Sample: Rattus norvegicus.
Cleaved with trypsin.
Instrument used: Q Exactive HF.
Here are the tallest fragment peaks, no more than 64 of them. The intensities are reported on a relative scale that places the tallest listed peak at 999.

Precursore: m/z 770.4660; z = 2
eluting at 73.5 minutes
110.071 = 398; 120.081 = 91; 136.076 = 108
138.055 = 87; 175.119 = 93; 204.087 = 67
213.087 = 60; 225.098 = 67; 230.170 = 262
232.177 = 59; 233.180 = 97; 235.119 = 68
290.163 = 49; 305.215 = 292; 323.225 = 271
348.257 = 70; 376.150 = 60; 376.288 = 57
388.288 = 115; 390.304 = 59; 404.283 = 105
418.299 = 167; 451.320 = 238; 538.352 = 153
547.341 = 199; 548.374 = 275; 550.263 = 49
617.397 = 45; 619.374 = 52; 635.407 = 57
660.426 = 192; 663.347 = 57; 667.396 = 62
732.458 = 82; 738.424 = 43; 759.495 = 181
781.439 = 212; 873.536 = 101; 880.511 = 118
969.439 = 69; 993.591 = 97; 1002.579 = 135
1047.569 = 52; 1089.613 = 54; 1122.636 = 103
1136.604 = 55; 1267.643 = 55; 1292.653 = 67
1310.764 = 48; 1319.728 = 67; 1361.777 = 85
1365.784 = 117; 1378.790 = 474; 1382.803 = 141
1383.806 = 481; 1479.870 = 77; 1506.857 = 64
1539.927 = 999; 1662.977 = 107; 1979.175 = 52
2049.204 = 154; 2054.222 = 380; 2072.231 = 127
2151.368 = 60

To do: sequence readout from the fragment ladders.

A neutral mass of 1538.917 Da follows from the precursor at m/z 770.4660 with charge 2+.

y series, C-terminal residue first, counted from water plus a proton (19.018):
y1 451.320: +432.302 = K(+304.21)
y2 538.352: +87.032 = S
y3 667.396: +129.044 = E
y4 781.439: +114.043 = N
y5 880.511: +99.072 = V
y6 993.591: +113.080 = L/I
y7 1122.636: +129.045 = E
Last y -> MH+ (whole peptide): 417.29 = L/I with the terminal +304.21

b ladder, read from the N-terminal end, beginning with a proton (1.007):
b1 418.299: +417.292 = L/I with the terminal +304.21
b2 547.341: +129.042 = E
b3 660.426: +113.085 = L/I
b4 759.495: +99.069 = V
b5 873.536: +114.041 = N
b6 1002.579: +129.043 = E
b7 1089.613: +87.034 = S
From the end of the b ladder to the whole peptide (MH+, less water): 432.30 = K(+304.21)

The match is the peptide (tmtpro)-LELVNESK(tmtpro). Its calculated mass is 1538.917 Da. Telling L from I takes more than these masses.

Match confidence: almost certain, 99%
Annotated peaks: 305.215 is intact tag | 390.304 is a1 | 418.299 is b1 | 451.320 is y1 | 538.352 is y2 | 547.341 is b2 | 660.426 is b3 | 667.396 is y3 | 759.495 is b4 | 781.439 is y4 | 873.536 is b5 | 880.511 is y5 | 993.591 is y6 | 1002.579 is b6 | 1089.613 is b7 | 1122.636 is y7 | 1539.927 is prec